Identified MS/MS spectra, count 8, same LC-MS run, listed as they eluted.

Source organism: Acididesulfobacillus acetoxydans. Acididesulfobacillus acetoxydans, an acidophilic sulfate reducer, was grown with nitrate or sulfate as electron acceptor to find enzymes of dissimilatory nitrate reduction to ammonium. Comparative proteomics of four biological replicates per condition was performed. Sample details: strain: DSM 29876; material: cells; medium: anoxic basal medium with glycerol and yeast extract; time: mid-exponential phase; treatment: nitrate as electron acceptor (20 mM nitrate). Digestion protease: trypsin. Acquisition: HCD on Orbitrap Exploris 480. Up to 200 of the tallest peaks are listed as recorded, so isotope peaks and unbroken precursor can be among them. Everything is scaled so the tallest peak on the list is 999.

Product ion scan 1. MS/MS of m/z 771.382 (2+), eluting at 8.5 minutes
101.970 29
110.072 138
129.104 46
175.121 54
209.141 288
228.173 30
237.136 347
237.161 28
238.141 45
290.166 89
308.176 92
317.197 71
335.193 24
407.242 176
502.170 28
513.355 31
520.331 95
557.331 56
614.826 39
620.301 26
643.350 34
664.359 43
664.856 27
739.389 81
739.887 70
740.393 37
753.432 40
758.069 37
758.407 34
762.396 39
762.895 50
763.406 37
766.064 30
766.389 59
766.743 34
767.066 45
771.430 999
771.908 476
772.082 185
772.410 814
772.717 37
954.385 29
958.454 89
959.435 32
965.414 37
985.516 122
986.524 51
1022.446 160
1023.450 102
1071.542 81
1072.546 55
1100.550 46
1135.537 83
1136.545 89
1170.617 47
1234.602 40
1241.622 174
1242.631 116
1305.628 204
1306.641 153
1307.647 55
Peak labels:
  175.121 y1 +R
  317.197 y3 +AA
  965.414 y10
  1022.446 y11 +G
  1135.537 y12 +I
  1234.602 y13 +V
  1305.628 y14 +A
  237.136 b2 +HV
  308.176 b3 +A
  407.242 b4 +V
  520.331 b5 +I
  290.166 b3-H2O
  209.141 a2
  739.389 prec-CH4SO++
  110.072 Imm-H
  238.141 b2 isotope
  739.887 prec-CH4SO++ isotope
  740.393 prec-CH4SO++ 2nd isotope
  1023.450 y11 isotope
  1136.545 y12 isotope
  1306.641 y14 isotope
  1307.647 y14 2nd isotope
Sequences that fit:
* HVAVIGGGNSAM[+15.9949]DAAR - probable, 90%
PTMs: oxidation on M12
Elemental formula: C62H104N22O22S
Monoisotopic mass: 1540.7416 Da
Intensity explained: 37%
Bond coverage: 7 of 15
Neutral mass: 1540.749 Da

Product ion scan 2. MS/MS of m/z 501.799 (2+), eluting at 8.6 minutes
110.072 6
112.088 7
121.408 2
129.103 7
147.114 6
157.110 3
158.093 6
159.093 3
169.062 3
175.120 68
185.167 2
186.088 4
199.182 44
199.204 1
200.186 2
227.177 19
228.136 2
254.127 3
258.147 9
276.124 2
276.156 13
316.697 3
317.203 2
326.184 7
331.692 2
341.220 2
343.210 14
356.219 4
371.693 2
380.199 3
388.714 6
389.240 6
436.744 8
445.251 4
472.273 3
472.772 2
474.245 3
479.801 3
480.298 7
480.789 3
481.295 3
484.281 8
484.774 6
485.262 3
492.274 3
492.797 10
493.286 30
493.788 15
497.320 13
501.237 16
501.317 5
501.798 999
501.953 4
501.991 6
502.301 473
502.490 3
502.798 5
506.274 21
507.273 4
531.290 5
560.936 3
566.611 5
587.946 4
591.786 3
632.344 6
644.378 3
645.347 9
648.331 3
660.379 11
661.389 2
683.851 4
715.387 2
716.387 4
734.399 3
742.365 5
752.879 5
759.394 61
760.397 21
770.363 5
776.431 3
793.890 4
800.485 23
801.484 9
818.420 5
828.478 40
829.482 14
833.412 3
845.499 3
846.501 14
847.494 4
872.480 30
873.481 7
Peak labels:
  175.120 y1 +R
  343.210 y3 +PA
  506.274 y4 +Y
  331.692 y5++ +R
  388.714 y6++ +N
  445.251 y7++ +L
  227.177 b2 +LL
  341.220 b3 +N
  497.320 b4 +R
  660.379 b5 +Y
  828.478 b7 +PA
  157.110 y1-H2O
  158.093 y1-NH3
  326.184 y3-NH3
  645.347 y5-NH3
  759.394 y6-NH3
  380.199 y6-NH3++
  872.480 y7-NH3
  436.744 y7-NH3++
  480.298 b4-NH3
  199.182 a2
  800.485 a7
  492.797 prec-H2O++
  493.286 prec-NH3++
  501.798 prec++
  228.136 internal-LN
  112.088 Imm-R-NH3
  200.186 a2 isotope
  493.788 prec-NH3++ isotope
  502.301 prec++ isotope
  502.798 prec++ 2nd isotope
  507.273 y4 isotope
  661.389 b5 isotope
  760.397 y6-NH3 isotope
  801.484 a7 isotope
  829.482 b7 isotope
  873.481 y7-NH3 isotope
Sequences that fit:
* LLNRYPAR - secure, 99%
PTMs: none
Elemental formula: C45H75N15O11
Monoisotopic mass: 1001.5770 Da
Intensity explained: 89%
Bond coverage: 6 of 7
Neutral mass: 1001.583 Da

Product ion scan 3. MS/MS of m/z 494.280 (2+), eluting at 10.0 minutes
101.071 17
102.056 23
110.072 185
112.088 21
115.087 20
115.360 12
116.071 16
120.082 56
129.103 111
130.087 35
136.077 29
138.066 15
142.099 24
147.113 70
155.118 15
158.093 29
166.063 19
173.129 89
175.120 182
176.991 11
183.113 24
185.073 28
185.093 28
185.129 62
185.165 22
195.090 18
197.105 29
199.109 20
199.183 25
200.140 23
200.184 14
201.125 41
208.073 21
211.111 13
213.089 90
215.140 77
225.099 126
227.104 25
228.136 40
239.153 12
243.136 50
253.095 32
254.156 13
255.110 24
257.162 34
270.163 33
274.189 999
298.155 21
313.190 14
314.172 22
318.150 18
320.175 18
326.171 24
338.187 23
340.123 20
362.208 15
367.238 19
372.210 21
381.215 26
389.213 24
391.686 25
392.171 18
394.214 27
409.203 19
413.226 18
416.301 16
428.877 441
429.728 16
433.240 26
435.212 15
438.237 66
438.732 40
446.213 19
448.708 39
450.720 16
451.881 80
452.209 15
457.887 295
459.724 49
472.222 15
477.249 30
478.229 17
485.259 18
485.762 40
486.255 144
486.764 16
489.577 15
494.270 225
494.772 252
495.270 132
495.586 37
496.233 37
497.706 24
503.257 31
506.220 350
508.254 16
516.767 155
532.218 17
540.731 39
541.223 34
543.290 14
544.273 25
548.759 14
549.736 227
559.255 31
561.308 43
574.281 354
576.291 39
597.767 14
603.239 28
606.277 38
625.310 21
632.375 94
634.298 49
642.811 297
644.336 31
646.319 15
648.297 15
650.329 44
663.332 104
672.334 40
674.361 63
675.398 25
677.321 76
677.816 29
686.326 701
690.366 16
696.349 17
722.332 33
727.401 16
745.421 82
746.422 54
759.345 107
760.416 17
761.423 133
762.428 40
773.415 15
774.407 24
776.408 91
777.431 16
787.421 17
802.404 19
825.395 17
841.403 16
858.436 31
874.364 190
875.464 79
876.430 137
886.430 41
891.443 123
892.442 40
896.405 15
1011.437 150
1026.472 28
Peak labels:
  147.113 y1 +K
  362.208 y4 +GSA
  433.240 y5 +A
  561.308 y6 +Q
  745.421 y8 +AL
  243.136 b2 +LE
  314.172 b3 +A
  129.103 y1-H2O
  130.087 y1-NH3
  200.140 y2-H2O
  201.125 y2-NH3
  543.290 y6-H2O
  544.273 y6-NH3
  727.401 y8-H2O
  215.140 a2
  485.762 prec-NH3++
  101.071 Imm-Q
  102.056 Imm-E
  746.422 y8 isotope
Sequences that fit:
* LEALQAGSAK - probable, 90%
PTMs: none
Elemental formula: C42H74N12O15
Monoisotopic mass: 986.5397 Da
Intensity explained: 8%
Bond coverage: 6 of 9
Neutral mass: 986.545 Da

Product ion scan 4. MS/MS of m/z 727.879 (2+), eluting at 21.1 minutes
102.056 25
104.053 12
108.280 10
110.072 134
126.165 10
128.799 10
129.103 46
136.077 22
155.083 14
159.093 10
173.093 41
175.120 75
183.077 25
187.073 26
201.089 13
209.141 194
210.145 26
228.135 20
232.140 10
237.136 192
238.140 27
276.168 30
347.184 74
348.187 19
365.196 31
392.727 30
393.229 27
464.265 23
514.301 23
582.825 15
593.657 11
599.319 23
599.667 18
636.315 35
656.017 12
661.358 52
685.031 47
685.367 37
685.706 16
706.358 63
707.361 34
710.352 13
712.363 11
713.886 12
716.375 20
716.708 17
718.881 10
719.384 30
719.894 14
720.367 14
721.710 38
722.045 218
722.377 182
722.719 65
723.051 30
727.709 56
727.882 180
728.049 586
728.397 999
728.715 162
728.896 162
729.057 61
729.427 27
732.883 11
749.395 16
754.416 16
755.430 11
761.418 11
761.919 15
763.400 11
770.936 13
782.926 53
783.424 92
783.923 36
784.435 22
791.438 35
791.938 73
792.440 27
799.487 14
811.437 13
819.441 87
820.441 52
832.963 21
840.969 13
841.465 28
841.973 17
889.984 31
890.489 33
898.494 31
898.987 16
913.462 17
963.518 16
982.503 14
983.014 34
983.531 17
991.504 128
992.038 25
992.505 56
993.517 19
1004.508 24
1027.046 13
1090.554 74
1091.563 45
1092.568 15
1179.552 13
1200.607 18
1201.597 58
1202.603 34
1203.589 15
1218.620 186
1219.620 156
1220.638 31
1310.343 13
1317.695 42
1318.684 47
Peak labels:
  175.120 y1 +R
  276.168 y2 +T
  706.358 y6
  819.441 y7 +I
  1090.554 y10 +VGD
  1218.620 y11 +Q
  1317.695 y12 +V
  237.136 b2 +HV
  365.196 b3 +Q
  464.265 b4 +V
  636.315 b6 +GD
  749.395 b7 +I
  1200.607 y11-H2O
  1201.597 y11-NH3
  347.184 b3-H2O
  209.141 a2
  727.882 prec++
  102.056 Imm-E
  110.072 Imm-H
  210.145 a2 isotope
  238.140 b2 isotope
  348.187 b3-H2O isotope
  707.361 y6 isotope
  820.441 y7 isotope
  1091.563 y10 isotope
  1092.568 y10 2nd isotope
  1202.603 y11-NH3 isotope
  1219.620 y11 isotope
Sequences that fit:
* HVQVGDIPFGETR - secure, 99%
PTMs: none
Elemental formula: C64H99N19O20
Monoisotopic mass: 1453.7314 Da
Intensity explained: 30%
Bond coverage: 8 of 12
Neutral mass: 1453.743 Da

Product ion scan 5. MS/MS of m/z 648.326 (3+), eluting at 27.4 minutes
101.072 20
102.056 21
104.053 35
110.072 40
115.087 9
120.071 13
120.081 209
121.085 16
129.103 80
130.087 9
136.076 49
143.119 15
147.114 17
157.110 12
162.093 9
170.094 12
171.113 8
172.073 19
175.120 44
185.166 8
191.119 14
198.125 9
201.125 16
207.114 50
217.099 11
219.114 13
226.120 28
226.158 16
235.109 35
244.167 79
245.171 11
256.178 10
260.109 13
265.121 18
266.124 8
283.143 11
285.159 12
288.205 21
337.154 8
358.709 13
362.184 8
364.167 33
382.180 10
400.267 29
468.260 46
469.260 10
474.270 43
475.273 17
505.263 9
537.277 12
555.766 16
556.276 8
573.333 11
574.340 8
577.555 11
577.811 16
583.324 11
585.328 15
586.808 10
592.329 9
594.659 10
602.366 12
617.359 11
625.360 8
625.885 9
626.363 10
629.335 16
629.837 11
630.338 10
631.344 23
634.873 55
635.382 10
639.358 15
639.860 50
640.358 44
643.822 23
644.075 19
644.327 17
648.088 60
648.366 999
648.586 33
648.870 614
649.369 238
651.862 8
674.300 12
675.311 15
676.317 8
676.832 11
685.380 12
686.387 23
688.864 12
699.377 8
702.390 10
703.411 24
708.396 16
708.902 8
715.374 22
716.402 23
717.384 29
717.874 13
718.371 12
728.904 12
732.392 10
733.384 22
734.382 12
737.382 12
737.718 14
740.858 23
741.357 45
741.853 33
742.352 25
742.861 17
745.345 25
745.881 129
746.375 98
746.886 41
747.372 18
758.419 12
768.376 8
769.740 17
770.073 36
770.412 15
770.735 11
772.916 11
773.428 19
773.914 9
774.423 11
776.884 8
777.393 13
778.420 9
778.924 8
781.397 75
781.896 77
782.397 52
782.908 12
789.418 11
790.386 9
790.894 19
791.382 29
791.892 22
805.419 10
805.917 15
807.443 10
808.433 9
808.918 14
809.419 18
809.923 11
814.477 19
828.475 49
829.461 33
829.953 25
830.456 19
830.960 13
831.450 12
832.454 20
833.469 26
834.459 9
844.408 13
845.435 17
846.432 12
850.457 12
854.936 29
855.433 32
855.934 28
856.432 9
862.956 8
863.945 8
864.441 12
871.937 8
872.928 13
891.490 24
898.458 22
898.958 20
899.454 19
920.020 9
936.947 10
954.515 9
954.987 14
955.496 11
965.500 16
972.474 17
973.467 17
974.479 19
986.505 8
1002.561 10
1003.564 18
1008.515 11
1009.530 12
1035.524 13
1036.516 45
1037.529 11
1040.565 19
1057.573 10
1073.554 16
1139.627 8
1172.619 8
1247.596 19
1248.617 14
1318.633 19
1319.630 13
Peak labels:
  147.114 y1 +K
  244.167 y2 +P
  715.374 y7
  1073.554 y10 +MAR
  537.277 y10++
  1172.619 y11 +V
  586.808 y11++
  688.864 y13++ +GF
  745.881 y15++ +GG
  781.397 y16++ +A
  854.936 y17++ +F
  898.458 y18++ +S
  235.109 b2 +FS
  382.180 b3 +F
  129.103 y1-H2O
  130.087 y1-NH3
  226.158 y2-H2O
  577.811 y11-H2O++
  217.099 b2-H2O
  364.167 b3-H2O
  776.884 b16-H2O++
  207.114 a2
  172.073 internal-GGG
  102.056 Imm-E
  104.053 Imm-M
  120.081 Imm-F
  121.085 Imm-F isotope
  245.171 y2 isotope
  777.393 b16-H2O++ isotope
  781.896 y16++ isotope
  782.397 y16++ 2nd isotope
  855.433 y17++ isotope
  855.934 y17++ 2nd isotope
  856.432 y17++ 3rd isotope
  898.958 y18++ isotope
  899.454 y18++ 2nd isotope
Sequences that fit:
* FSFAGGGFVMARPSGTEPK - secure, 99%
PTMs: none
Elemental formula: C88H131N23O25S
Monoisotopic mass: 1941.9407 Da
Intensity explained: 21%
Bond coverage: 10 of 18
Neutral mass: 1941.956 Da
Probably mixed in: RAGEMEAVQHLEEVYENKGEIR/4 at m/z 647.57, with y1 175.120, y2 288.205, y4 474.270, y5 602.366, b6 674.300, b8 844.408, y8 1008.515

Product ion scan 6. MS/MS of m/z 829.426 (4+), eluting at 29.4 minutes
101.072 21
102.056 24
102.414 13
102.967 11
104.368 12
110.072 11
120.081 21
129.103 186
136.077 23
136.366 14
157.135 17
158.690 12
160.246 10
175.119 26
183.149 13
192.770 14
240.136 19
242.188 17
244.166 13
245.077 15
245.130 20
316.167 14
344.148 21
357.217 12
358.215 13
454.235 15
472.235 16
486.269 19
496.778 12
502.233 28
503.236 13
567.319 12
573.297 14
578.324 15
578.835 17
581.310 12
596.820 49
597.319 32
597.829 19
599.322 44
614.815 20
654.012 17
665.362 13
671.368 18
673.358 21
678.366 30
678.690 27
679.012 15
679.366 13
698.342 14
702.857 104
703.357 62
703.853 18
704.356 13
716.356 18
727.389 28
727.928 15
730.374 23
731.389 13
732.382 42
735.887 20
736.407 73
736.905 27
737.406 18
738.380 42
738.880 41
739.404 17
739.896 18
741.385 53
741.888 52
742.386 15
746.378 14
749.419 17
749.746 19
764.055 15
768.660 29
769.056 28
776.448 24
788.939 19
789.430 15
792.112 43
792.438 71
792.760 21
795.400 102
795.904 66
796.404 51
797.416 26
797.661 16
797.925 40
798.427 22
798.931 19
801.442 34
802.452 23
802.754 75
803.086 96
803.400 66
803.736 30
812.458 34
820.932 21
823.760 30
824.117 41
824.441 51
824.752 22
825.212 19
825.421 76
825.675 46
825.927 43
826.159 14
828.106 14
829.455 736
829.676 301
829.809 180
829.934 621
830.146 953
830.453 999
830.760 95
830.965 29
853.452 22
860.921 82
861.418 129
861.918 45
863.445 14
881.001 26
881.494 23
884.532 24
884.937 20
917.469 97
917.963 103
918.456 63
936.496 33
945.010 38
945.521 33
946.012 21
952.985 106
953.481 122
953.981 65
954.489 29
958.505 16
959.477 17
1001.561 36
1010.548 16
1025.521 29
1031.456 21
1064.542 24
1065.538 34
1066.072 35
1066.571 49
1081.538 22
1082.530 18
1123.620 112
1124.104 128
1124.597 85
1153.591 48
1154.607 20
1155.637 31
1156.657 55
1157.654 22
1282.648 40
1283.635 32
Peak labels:
  175.119 y1 +R
  496.778 y8++
  596.820 y10++ +AE
  702.857 y12++ +PD
  738.380 y13++ +A
  795.400 y14++ +N
  860.921 y15++ +M
  917.469 y16++ +L
  952.985 y17++ +A
  1081.538 y19++ +EK
  764.055 y20+++ +Q
  245.077 b2 +ED
  344.148 b3 +V
  599.322 b5 +VR
  1025.521 b9
  1153.591 b10 +Q
  1282.648 b11 +E
  741.385 b13++ +KA
  797.925 b14++ +L
  863.445 b15++ +M
  581.310 b5-H2O
  678.366 b6-H2O
  732.382 b13-H2O++
  788.939 b14-H2O++
  789.430 b14-NH3++
  102.056 a1
  101.072 Imm-Q
  120.081 Imm-F
  597.319 y10++ isotope
  679.366 b6-H2O isotope
  703.357 y12++ isotope
  703.853 y12++ 2nd isotope
  704.356 y12++ 3rd isotope
  738.880 y13++ isotope
  741.888 b13++ isotope
  742.386 b13++ 2nd isotope
  795.904 y14++ isotope
  796.404 y14++ 2nd isotope
  798.427 b14++ isotope
  798.931 b14++ 2nd isotope
  861.418 y15++ isotope
  861.918 y15++ 2nd isotope
  917.963 y16++ isotope
  953.481 y17++ isotope
  953.981 y17++ 2nd isotope
  954.489 y17++ 3rd isotope
Sequences that fit:
* EDVVRPSLEQEKALMNAPDAENGFFRVPR - secure, 99%
PTMs: none
Elemental formula: C144H228N42O46S
Monoisotopic mass: 3313.6514 Da
Intensity explained: 22%
Bond coverage: 15 of 28
Neutral mass: 3313.675 Da

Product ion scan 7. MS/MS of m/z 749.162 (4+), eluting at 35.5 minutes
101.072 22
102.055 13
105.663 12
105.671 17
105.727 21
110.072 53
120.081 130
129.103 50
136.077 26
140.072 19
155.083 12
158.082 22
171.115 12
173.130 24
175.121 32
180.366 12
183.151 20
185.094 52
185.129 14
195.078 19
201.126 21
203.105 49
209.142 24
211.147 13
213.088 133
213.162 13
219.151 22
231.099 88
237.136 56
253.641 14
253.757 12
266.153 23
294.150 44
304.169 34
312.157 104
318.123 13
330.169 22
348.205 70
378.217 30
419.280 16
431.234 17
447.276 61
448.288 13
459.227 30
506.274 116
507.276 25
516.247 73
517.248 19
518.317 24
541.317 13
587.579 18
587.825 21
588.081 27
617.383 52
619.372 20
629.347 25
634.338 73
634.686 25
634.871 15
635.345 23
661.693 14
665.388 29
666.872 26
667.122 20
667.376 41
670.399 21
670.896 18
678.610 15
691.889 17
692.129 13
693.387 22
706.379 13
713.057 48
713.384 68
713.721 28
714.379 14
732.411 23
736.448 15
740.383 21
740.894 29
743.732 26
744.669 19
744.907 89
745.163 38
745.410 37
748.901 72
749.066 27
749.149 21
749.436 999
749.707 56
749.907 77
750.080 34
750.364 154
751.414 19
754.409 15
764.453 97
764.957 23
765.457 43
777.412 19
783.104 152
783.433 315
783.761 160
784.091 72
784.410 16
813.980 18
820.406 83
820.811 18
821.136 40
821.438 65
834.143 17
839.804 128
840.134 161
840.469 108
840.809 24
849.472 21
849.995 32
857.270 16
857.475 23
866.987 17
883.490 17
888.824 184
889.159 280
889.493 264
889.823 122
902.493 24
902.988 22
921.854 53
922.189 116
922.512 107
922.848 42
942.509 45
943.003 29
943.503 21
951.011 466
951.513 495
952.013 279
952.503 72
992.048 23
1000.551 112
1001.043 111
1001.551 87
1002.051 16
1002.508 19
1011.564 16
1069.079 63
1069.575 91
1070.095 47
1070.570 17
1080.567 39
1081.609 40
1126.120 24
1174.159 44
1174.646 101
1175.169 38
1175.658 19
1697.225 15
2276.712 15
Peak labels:
  175.121 y1 +R
  506.274 y4 +PYA
  253.641 y4++
  634.338 y5 +Q
  820.406 y7 +GE
  1080.567 y9 +FL
  902.493 y16++
  951.011 y17++ +P
  1000.551 y18++ +V
  667.376 y18+++
  1069.079 y19++ +H
  713.057 y19+++
  1174.159 y21++ +PL
  783.104 y21+++
  839.804 y23+++ +GL
  888.824 y24+++ +F
  666.872 y24++++
  921.854 y25+++ +V
  231.099 b2 +ET
  330.169 b3 +V
  857.475 b8
  942.509 y17-NH3++
  992.048 y18-NH3++
  213.088 b2-H2O
  312.157 b3-H2O
  459.227 b4-H2O
  516.247 b5-H2O
  102.055 a1
  203.105 a2
  744.669 prec-H2O++++
  744.907 prec-NH3++++
  171.115 internal-GL
  173.130 internal-TV-CO
  183.151 internal-LP-CO
  201.126 internal-TV
  209.142 internal-HV-CO
  211.147 internal-LP
  237.136 internal-HV
  304.169 internal-VFG
  348.205 internal-PLH
  447.276 internal-PLHV
  101.072 Imm-Q
  110.072 Imm-H
  120.081 Imm-F
  136.077 Imm-Y
  507.276 y4 isotope
  517.248 b5-H2O isotope
  635.345 y5 isotope
  667.122 y24++++ isotope
  745.163 prec-NH3++++ isotope
  745.410 prec-NH3++++ 2nd isotope
  783.433 y21+++ isotope
  783.761 y21+++ 2nd isotope
  784.091 y21+++ 3rd isotope
  840.134 y23+++ isotope
  840.469 y23+++ 2nd isotope
  840.809 y23+++ 3rd isotope
  889.159 y24+++ isotope
  889.493 y24+++ 2nd isotope
  889.823 y24+++ 3rd isotope
  902.988 y16++ isotope
  922.189 y25+++ isotope
  943.003 y17-NH3++ isotope
  943.503 y17-NH3++ 2nd isotope
  951.513 y17++ isotope
  952.013 y17++ 2nd isotope
  1069.575 y19++ isotope
Sequences that fit:
* ETVFGLPLHVPPLRGGKDFLGEQPYAR - secure, 99%
PTMs: none
Elemental formula: C139H213N37O37
Monoisotopic mass: 2992.5923 Da
Intensity explained: 60%
Bond coverage: 13 of 26
Neutral mass: 2992.619 Da

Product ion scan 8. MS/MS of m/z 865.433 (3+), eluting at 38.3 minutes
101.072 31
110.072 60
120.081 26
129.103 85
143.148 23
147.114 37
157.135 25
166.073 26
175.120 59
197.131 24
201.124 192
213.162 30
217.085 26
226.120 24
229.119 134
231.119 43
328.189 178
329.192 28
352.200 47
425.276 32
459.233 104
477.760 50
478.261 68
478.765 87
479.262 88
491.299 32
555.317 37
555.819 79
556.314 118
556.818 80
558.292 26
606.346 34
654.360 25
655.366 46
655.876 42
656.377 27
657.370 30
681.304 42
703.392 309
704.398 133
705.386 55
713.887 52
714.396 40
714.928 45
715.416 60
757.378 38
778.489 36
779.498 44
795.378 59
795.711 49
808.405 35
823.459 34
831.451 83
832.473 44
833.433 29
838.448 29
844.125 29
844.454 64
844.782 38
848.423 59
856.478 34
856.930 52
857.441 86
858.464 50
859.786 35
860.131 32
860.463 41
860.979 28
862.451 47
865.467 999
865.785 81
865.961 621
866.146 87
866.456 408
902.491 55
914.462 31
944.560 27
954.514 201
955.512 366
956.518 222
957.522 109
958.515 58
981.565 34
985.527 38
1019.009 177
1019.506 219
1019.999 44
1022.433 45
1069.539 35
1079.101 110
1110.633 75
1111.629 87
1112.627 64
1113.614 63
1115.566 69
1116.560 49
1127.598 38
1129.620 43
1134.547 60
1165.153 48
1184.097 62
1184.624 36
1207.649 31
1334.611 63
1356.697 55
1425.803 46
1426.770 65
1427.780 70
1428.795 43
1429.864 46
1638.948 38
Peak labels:
  175.120 y1 +R
  606.346 y5
  703.392 y6 +P
  352.200 y6++
  831.451 y7 +Q
  902.491 y8 +A
  1356.697 y12
  848.423 y15++ +HDS
  1019.009 y18++ +PLM
  229.119 b2 +DI
  328.189 b3 +V
  459.233 b4 +M
  1127.598 y10-NH3
  201.124 a2
  681.304 internal-PLMHDS
  101.072 Imm-Q
  110.072 Imm-H
  120.081 Imm-F
  329.192 b3 isotope
  704.398 y6 isotope
  1019.506 y18++ isotope
  1019.999 y18++ 2nd isotope
Sequences that fit:
* DIVMVPLMHDSPDELAQPFGQVR - secure, 99%
PTMs: none
Elemental formula: C114H180N30O35S2
Monoisotopic mass: 2593.2669 Da
Intensity explained: 23%
Bond coverage: 11 of 22
Neutral mass: 2593.277 Da